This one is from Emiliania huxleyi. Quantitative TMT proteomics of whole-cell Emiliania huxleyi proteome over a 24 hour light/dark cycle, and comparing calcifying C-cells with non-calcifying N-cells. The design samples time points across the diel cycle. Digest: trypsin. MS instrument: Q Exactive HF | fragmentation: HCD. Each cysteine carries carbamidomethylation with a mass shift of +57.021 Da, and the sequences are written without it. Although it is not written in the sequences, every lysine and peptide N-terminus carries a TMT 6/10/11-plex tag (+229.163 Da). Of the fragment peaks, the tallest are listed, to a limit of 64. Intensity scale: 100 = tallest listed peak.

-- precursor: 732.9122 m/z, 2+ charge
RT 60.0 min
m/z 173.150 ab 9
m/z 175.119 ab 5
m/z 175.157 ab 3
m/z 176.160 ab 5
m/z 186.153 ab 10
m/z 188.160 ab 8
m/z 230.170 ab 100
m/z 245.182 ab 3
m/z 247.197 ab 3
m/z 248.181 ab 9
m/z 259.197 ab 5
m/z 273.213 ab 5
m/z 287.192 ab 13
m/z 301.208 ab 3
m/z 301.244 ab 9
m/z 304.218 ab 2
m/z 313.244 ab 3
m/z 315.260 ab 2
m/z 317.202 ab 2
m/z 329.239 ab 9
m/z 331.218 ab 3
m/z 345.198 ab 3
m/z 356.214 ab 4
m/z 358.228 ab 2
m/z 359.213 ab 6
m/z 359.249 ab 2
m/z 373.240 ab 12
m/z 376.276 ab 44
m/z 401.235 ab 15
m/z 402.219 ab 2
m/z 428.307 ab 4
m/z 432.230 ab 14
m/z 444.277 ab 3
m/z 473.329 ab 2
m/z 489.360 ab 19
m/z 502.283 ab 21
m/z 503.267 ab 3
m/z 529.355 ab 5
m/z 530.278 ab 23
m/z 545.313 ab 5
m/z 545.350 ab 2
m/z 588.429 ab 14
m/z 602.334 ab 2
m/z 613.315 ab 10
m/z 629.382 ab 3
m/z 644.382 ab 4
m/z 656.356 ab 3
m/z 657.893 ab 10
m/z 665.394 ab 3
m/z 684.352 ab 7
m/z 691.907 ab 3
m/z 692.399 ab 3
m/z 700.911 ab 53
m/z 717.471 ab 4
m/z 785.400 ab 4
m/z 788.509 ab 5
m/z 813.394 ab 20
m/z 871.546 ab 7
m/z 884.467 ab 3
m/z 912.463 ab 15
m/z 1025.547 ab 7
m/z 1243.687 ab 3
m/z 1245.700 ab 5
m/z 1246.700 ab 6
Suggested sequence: GNEM(ox)AEVLK
Chance of being right: 0.99
Other possibilities: none close
PTMs: oxidation on M4; Theoretical neutral mass: 1463.8060 Da; Intensity explained: 66%; Backbone bonds with an ion: 8 of 8; Residues the ladder does not order: none
Ions assigned: y(1) at 376.276 | y(2) at 489.360 | y(3) at 588.429 | y(4) at 717.471 | y(5) at 788.509 | b(1) at 287.192 | b(2) at 401.235 | b(3) at 530.278 | y(1)-NH3 at 359.249 | y(6)-CH4SO at 871.546 | b(4)-CH4SO at 613.315 | b(5)-CH4SO at 684.352 | b(6)-CH4SO at 813.394 | b(7)-CH4SO at 912.463 | b(8)-CH4SO at 1025.547 | a(1) at 259.197 | a(2) at 373.240 | a(3) at 502.283 | precursor-CH4SO²⁺ at 700.911 | intact tag at 230.170